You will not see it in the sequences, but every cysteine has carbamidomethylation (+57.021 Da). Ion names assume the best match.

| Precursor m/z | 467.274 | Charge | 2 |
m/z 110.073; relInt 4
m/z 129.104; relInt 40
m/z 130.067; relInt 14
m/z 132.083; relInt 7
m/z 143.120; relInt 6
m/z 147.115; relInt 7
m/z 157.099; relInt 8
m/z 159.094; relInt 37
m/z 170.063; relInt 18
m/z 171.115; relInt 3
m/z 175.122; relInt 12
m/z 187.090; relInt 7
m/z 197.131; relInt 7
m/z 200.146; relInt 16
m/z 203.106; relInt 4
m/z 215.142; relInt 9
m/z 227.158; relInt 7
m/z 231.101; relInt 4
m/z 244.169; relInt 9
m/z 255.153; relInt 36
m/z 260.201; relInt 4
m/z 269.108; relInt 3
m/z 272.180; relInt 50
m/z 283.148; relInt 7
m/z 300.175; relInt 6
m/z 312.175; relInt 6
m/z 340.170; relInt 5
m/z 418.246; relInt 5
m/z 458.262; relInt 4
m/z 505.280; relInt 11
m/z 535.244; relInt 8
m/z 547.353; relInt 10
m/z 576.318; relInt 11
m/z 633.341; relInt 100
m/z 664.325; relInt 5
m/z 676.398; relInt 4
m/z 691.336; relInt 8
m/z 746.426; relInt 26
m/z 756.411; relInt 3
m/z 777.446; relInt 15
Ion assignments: 147.115 [y1] | 260.201 [y2] | 547.353 [y5] | 676.398 [y6] | 777.446 [y7] | 157.099 [b2] | 129.104 [a2]
Proposed peptide: GVTESSIIK
P(correct): 99%
Modifications: none
Intensity explained: 16%
Cleavages seen: 5 of 8
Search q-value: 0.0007
Protein match: tRNA (guanine-N(1)-)-methyltransferase (trmD, A0A1D2LVN2)
Probable second peptide in the scan: WLGASATAR [z=2] - 175.122 [y1] | 300.175 [b2] | 418.246 [y4] | 505.280 [y5] | 576.318 [y6] | 633.341 [y7] | 746.426 [y8]

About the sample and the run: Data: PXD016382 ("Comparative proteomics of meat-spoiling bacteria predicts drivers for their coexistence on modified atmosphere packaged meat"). Sample conditions: material: bacterial cells; medium: meat simulation medium; time: exponential growth phase. The proteins had been digested by trypsin. These are HCD spectra acquired on Q Exactive HF-X.